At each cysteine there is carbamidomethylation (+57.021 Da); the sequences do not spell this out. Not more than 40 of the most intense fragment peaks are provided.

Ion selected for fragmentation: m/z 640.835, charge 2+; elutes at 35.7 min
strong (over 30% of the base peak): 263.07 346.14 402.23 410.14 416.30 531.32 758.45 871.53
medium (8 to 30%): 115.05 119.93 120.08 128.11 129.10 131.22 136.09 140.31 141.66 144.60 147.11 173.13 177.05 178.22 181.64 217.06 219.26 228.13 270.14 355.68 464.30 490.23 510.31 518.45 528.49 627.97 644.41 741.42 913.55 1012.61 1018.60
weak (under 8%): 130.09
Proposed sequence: M[+15.9949]DFINIDLRK
ID confidence: high, 99%
Elemental formula: C56H93N15O17S | Intensity explained: 64% | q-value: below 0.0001 | From protein: Release factor glutamine methyltransferase (prmC, A5F9R7) | Protein positions: 262-271 | Species: Flavobacterium johnsoniae | Measured neutral mass: 1279.655 Da | Order not shown by the fragments: M1-D2, L8-R9
Labelled peaks: imm. F 120.08; y1-H2O 129.10; y1-NH3 130.09; y1 147.11; internal-IN 228.13; b2 263.07; b3-CH4SO 346.14; b3 410.14; y3 416.30; internal-DFIN 490.23; y4 531.32; y5 644.41; y6-NH3 741.42; y6 758.45; y7 871.53; y8 1018.60

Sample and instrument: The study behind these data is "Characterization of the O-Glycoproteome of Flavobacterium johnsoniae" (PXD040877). The sample analysed here came from Flavobacterium johnsoniae UW101. Conditions of this sample: strain: UW101; extract: SDS-PAGE gel bands, trypsin digest. The sample was digested using trypsin. Mass spectrometer used: Orbitrap Fusion Lumos.